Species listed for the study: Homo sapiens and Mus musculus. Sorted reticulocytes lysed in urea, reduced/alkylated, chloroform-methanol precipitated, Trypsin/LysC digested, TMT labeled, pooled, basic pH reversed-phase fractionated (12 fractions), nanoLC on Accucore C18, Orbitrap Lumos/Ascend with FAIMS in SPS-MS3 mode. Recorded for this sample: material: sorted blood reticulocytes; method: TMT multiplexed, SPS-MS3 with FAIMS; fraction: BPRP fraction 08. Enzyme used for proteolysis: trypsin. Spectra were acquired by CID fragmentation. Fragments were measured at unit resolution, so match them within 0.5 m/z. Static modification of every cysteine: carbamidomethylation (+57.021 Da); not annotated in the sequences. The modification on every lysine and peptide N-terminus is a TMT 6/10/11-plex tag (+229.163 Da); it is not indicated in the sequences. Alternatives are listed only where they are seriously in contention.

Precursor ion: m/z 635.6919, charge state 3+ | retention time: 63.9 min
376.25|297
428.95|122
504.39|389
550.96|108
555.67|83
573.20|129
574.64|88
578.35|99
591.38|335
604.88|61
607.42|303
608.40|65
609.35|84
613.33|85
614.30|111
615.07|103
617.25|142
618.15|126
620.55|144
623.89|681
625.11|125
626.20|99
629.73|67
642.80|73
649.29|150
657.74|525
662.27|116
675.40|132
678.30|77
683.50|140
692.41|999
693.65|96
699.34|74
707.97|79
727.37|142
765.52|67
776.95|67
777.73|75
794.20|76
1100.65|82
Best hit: EALALEEDLTSQK
Confidence in the match: 0.99
Elemental formula: C77[13C]8H143N17[15N]2O29 | Precursor mass error: +1.6 ppm | Matched intensity: 53% | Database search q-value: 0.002 | Protein: Rho guanine nucleotide exchange factor 40 (Arhgef40, Q3UPH7) | Residues: 838-850 | Species: Mus musculus | Neutral mass: 1904.054 Da | Residues the ladder does not order: E1-A4, E7-D8
Annotation:
y1+: 376.25
b6++: 428.95
y2+: 504.39
b8++: 550.96
y3+: 591.38
b9++: 607.42
b4+: 614.30
p-H2O+++: 629.73
b10++: 657.74
y4-NH3+: 675.40
y4+: 692.41
b5+: 727.37
b8+: 1100.65